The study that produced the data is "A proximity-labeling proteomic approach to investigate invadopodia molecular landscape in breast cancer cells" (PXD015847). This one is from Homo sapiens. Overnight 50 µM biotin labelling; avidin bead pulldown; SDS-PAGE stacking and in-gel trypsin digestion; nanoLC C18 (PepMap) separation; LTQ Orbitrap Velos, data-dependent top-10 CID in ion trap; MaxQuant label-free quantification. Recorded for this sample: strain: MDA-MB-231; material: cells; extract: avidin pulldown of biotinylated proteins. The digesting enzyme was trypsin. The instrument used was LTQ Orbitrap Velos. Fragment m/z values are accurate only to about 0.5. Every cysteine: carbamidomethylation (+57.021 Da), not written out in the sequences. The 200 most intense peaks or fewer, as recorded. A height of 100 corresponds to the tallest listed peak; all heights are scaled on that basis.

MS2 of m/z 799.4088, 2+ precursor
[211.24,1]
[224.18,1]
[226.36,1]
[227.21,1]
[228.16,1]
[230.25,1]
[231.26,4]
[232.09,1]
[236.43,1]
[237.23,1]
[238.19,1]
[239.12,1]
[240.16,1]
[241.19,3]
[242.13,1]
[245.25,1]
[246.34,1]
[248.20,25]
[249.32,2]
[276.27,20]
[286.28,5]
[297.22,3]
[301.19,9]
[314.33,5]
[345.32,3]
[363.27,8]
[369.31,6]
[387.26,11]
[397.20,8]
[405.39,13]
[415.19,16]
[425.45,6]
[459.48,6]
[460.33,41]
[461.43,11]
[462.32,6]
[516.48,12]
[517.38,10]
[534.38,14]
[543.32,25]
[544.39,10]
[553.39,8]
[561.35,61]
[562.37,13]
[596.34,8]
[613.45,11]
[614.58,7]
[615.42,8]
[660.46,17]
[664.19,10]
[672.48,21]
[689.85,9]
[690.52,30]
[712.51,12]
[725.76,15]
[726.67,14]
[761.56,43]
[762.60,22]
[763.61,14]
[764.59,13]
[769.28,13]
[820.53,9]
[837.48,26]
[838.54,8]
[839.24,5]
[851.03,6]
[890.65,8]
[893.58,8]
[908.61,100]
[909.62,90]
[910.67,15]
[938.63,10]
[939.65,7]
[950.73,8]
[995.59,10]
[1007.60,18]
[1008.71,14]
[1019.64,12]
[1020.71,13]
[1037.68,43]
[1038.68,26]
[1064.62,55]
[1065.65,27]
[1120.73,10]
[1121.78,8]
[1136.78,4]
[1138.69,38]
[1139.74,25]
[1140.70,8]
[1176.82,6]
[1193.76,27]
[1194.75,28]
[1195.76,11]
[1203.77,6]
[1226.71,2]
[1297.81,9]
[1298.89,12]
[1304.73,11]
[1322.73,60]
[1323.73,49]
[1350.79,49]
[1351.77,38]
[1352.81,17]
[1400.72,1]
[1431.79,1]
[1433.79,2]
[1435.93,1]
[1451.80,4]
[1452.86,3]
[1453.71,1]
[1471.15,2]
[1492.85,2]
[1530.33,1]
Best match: FKEEGVFTVTPDTK, firm
Mods: none | Chemical formula: C73H112N16O24 | Share of listed intensity explained: 67% | Observed mass: 1596.803 Da | Termini: one end was not made by the enzyme | Residues the ladder does not order: F1-K2
Annotation:
363.27 y3
460.33 y4
561.35 y5
660.46 y6
761.56 y7
908.61 y8
1007.60 y9
1064.62 y10
1193.76 y11
1322.73 y12
276.27 b2
405.39 b3
534.38 b4
690.52 b6
837.48 b7
938.63 b8
1037.68 b9
1138.69 b10
1350.79 b12
1451.80 b13
231.26 y2-NH3
345.32 y3-H2O
543.32 y5-H2O
890.65 y8-H2O
1304.73 y12-H2O
387.26 b3-H2O
516.48 b4-H2O
672.48 b6-H2O
820.53 b7-NH3
1019.64 b9-H2O
1120.73 b10-H2O
248.20 y2 or a2
461.43 y4 M+1
562.37 y5 M+1
762.60 y7 M+1
838.54 b7 M+1
939.65 b8 M+1
1008.71 y9 M+1
1038.68 b9 M+1
1065.65 y10 M+1
1139.74 b10 M+1
1323.73 y12 M+1
1351.77 b12 M+1
1452.86 b13 M+1